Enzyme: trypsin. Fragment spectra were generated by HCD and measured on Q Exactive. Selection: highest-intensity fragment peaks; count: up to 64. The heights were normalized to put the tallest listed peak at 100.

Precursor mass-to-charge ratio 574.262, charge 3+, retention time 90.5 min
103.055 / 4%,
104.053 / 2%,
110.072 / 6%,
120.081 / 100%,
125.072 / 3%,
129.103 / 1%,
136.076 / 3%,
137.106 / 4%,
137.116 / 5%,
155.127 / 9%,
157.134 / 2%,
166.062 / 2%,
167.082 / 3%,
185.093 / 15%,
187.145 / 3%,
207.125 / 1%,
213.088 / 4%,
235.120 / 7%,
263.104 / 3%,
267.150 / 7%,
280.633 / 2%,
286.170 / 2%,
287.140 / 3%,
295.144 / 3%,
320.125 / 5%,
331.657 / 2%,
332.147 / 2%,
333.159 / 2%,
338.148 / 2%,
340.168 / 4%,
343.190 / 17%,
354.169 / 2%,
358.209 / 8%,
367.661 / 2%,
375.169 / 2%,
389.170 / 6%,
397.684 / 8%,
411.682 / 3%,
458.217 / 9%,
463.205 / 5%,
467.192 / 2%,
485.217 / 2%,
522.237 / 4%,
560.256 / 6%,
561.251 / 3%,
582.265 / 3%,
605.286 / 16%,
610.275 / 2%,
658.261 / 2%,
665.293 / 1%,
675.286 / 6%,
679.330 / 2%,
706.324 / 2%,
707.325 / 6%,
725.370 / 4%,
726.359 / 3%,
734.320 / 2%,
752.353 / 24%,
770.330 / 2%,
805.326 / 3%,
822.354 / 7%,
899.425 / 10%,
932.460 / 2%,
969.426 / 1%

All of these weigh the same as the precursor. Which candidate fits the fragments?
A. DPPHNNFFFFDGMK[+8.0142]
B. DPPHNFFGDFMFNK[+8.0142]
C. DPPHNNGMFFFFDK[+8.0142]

A = DPPHNNFFFFDGMK[+8.0142]. Matching b and y ions: 15 for A, 4 for B and 6 for C.

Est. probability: 99%
Fragment matches: 104.053 [imm(M)]; 110.072 [imm(H)]; 120.081 [imm(F)]; 137.116 [y1-H2O]; 155.127 [y1]; 185.093 [a2]; 207.125 [PH-CO internal]; 213.088 [b2]; 235.120 [PH internal]; 263.104 [FD internal]; 267.150 [FF-CO internal]; 286.170 [y2]; 295.144 [FF internal]; 320.125 [FDG internal]; 338.148 [b6++]; 343.190 [y3]; 411.682 [b7++]; 458.217 [y4]; 463.205 [PHNN internal]; 467.192 [FFDG internal]; 485.217 [b8++]; 560.256 [PPHNN internal]; 605.286 [y5]; 610.275 [PHNNF internal]; 658.261 [b6-NH3]; 675.286 [b6]; 706.324 [y11++]; 707.325 [PPHNNF internal]; 752.353 [y6]; 805.326 [b7-NH3]; 822.354 [b7]; 899.425 [y7]; 969.426 [b8]